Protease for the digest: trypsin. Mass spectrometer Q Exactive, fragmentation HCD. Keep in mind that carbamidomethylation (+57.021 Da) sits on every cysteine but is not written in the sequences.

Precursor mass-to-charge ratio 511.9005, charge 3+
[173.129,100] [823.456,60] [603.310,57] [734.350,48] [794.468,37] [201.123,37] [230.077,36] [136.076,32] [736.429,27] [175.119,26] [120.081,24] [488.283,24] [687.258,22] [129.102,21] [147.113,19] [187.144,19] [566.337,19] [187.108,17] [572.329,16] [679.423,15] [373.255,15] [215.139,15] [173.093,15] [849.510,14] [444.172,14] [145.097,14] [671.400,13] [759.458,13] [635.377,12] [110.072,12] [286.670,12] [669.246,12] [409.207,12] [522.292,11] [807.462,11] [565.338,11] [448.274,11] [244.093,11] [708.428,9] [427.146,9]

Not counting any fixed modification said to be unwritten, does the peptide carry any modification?
No reportable modification.

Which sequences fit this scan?
QDEAQDLMDDVVR
ID confidence: 99%

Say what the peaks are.
- 175.119: y1
- 373.255: y3
- 488.283: y4
- 603.310: y5
- 734.350: y6
- 244.093: b2
- 444.172: b4
- 687.258: b6
- 427.146: b4-NH3
- 669.246: b6-H2O

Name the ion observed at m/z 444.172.
m/z 444.172 corresponds to b4, i.e. the first 4 residues (QDEA), charge 1+.

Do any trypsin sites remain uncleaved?
Count: 0.